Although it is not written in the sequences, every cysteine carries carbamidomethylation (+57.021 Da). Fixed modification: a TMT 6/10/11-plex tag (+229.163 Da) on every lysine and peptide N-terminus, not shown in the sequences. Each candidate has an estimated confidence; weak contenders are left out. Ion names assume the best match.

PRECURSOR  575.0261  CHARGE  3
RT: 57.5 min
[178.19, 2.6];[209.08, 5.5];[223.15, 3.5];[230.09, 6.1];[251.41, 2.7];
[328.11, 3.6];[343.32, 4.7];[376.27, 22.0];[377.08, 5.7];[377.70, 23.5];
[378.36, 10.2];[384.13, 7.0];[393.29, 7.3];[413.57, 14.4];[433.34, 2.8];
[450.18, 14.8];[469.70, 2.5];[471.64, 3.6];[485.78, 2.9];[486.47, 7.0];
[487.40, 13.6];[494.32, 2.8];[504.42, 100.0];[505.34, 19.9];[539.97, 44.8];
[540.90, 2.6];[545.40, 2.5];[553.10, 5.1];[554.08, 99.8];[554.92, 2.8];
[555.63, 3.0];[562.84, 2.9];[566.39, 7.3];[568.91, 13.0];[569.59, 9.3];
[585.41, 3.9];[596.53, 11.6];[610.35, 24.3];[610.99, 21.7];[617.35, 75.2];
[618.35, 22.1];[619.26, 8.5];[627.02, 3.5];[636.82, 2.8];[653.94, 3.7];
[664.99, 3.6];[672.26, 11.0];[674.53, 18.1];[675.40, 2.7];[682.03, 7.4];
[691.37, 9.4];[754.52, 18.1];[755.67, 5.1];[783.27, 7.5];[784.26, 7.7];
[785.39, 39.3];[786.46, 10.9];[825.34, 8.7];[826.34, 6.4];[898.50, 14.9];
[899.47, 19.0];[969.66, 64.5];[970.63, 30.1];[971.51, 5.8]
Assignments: 376.27 y1; 504.42 y2; 617.35 y3; 754.52 y4; 377.70 y4²⁺; 825.34 y5; 413.57 y5²⁺; 469.70 y6²⁺; 627.02 y10²⁺; 691.37 y11²⁺; 343.32 b1; 585.41 b4; 672.26 b5; 785.39 b6; 898.50 b7; 450.18 b7²⁺; 969.66 b8; 554.08 b9²⁺; 610.35 b10²⁺; 674.53 b11²⁺; 487.40 y2-NH3; 377.08 y1 isotope; 505.34 y2 isotope; 618.35 y3 isotope; 755.67 y4 isotope; 786.46 b6 isotope; 970.63 b8 isotope
Putative peptide: LQGGSILAHIQK
Certainty: confident, 99%
Modifications: only the fixed ones
Molecular formula: C72[13C]8H137N19[15N]2O20
Calculated monoisotopic mass: 1722.0558 Da
Error: +0.4 ppm
Share of listed intensity explained: 72%
Cleavages seen: 10 of 11
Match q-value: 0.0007
Residues the ladder does not order: none

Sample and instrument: Organisms in this study: Homo sapiens and Mus musculus. Experimental condition: material: sorted blood reticulocytes; method: TMT multiplexed, SPS-MS3 with FAIMS; fraction: BPRP fraction 06. Digestion of the proteins employed trypsin. The method of fragmentation was CID. The fragment scans are low resolution (about ±0.5 m/z).